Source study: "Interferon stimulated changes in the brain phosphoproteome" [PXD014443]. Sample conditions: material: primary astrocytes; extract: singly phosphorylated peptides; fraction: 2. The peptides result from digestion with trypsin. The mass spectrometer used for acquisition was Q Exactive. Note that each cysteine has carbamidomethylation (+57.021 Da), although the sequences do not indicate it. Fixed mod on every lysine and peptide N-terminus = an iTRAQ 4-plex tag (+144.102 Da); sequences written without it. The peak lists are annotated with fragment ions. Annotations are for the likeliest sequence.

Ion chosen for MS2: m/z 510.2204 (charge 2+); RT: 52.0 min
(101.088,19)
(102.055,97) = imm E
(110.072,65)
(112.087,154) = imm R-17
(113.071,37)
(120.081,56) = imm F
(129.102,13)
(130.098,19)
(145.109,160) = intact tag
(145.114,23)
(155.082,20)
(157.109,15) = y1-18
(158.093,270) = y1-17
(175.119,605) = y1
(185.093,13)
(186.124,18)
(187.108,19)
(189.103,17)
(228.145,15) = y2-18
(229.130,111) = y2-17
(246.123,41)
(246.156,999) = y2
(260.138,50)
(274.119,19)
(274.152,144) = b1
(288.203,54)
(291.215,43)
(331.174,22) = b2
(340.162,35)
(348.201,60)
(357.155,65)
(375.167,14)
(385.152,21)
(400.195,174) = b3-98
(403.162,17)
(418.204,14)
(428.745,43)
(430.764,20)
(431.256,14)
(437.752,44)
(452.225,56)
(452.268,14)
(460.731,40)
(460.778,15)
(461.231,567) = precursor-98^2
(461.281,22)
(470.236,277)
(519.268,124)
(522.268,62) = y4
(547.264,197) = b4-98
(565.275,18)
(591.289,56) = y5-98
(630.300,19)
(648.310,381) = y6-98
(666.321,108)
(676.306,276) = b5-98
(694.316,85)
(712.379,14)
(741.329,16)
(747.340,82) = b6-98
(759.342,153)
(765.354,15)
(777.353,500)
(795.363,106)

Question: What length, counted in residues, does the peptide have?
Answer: Residue count: 7.

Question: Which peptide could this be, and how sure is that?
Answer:
  EGS(ph)FEAR, 99%

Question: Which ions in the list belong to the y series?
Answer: y1, y2 and y4.

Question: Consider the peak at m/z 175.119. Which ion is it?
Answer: The peak at m/z 175.119 is the ion y1, which here means the last residue (R), charge 1+.